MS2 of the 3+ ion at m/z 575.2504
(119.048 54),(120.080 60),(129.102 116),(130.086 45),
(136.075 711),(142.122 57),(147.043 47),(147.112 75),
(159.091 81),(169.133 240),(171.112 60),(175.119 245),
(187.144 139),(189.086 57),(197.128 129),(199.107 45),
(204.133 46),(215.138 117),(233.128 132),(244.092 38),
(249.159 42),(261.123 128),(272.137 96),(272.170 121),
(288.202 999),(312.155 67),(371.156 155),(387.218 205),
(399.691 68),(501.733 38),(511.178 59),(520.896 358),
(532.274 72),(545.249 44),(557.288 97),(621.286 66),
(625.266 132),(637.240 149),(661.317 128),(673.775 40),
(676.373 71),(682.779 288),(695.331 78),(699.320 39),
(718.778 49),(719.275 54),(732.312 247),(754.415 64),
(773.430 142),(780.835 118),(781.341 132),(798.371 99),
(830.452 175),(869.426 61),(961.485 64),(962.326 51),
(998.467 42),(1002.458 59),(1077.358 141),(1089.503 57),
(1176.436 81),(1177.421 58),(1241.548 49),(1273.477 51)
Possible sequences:
1. YPVDC[Carbamidomethyl]SGFHEEDIR (confidence 99%)
Calculated mass: 1722.7308 Da
Explained intensity: 61%
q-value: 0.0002
Residues whose order the peaks leave open: G7-F8, E11-D12
Ions assigned: imm. F at 120.08, imm. Y at 136.08, internal-PV-28 at 169.13, y1 at 175.12, internal-PV at 197.13, a2 at 233.13, b2 at 261.12, y2 at 288.20, internal-PVD at 312.16, y6^2+ at 399.69, y8^2+ at 501.73, internal-HEED at 511.18, y13^3+ at 520.90, y4 at 532.27, y9^2+ at 545.25, y10^2+ at 625.27, y5 at 661.32, y11-18^2+ at 673.78, y11^2+ at 682.78, b12^2+ at 718.78, b12^2+ isotope at 719.28, y12^2+ at 732.31, y13^2+ at 780.84, y6-17 at 781.34, y6 at 798.37, y8 at 1002.46, y9 at 1089.50

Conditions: Experimental condition: material: salivary glands (mature females); extract: soluble protein, trypsin digest. The proteins were cleaved with trypsin. Acquisition was done on Q Exactive Plus.